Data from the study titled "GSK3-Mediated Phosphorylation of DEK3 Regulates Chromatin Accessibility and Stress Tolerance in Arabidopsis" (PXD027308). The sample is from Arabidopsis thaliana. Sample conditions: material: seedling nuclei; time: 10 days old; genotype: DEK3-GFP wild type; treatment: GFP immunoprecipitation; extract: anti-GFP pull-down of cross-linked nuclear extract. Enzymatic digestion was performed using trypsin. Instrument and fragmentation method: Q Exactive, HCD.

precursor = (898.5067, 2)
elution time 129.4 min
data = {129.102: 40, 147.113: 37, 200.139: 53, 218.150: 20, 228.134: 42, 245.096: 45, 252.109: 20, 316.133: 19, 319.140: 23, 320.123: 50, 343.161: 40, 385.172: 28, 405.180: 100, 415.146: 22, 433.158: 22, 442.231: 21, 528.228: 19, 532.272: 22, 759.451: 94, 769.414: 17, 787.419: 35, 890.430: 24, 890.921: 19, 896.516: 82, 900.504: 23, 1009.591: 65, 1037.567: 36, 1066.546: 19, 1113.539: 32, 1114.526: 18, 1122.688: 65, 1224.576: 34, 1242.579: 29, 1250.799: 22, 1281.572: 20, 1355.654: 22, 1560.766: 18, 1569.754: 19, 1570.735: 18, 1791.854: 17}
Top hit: SDETLKLLHPILFGGR, probability 0.90
Chemical formula: C82H134N22O23
Intensity explained: 36%
Precursor neutral mass: 1794.999 Da
Order not fixed by the main ion series: S1-T4, L5-K6, P10-R16
Ions assigned: b4-H2O at 415.146 | b4 at 433.158 | b5-H2O at 528.228 | y7 at 759.451 | b7-H2O at 769.414 | b7 at 787.419 | y8 at 896.516 | b8 at 900.504 | y9 at 1009.591 | b9 at 1037.567 | y10 at 1122.688